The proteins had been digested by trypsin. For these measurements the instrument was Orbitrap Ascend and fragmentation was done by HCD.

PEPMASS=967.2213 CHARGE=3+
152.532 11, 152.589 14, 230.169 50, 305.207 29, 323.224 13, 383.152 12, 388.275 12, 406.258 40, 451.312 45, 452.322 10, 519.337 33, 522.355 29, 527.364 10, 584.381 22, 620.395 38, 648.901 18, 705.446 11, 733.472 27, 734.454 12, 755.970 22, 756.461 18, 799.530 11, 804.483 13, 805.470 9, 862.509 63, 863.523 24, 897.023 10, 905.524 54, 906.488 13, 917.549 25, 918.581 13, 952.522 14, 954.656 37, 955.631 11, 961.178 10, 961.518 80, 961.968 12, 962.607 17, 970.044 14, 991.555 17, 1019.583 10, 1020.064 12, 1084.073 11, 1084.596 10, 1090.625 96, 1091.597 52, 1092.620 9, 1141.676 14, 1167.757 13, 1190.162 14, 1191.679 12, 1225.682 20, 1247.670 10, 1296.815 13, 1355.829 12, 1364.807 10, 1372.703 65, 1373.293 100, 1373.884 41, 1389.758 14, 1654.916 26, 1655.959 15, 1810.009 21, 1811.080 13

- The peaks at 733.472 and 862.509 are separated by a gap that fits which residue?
  The step is 129.037; glutamate (E) has residue mass 129.043 and matches it.

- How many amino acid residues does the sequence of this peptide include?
  18 amino acid residues.

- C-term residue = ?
  K = lysine.

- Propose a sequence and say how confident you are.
  [+304.2071]-TITLEVEPSDTIENVK[+304.2071]AK[+304.2071]
Confidence in the match: 0.99

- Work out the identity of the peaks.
  - b1, 406.258
- y1, 451.312
- b2, 519.337
- y2, 522.355
- y4^2, 527.364
- y5^2, 584.381
- b3, 620.395
- y6^2, 648.901
- y7^2, 705.446
- b4, 733.472
- y8^2, 755.970
- y9-H2O^2, 804.483
- b5, 862.509
- y11-NH3^2, 897.023
- y11^2, 905.524
- y3, 954.656
- y12-NH3^2, 961.518
- y12^2, 970.044
- y13^2, 1019.583
- b7, 1090.625
- y5, 1167.757
- y6, 1296.815
- b10, 1389.758
- y11, 1810.009

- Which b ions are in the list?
  b1, b2, b3, b4, b5, b7 and b10.

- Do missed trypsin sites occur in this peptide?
  The sequence shows 1: after K16.